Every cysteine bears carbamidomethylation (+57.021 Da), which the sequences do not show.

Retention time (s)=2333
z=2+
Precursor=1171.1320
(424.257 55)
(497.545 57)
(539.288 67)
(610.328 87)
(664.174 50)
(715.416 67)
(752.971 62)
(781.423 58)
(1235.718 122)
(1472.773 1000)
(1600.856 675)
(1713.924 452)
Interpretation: AVADASILGAPVESMTLNQQVVK
Certainty: 60%
Close rivals: something unlisted (40%)
Peak annotations:
715.42	y6
1472.77	y13
1600.86	y15
1713.92	y16
610.33	b7-H2O

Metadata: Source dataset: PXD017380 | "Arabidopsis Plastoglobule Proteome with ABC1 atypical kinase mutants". Taxon: Arabidopsis thaliana. Recorded for this sample: strain: Col-0; time: 2.5 weeks growth; medium: soil, 16 hour photoperiod. Digestion protease: trypsin. Tandem mass spectra were obtained on Q Exactive.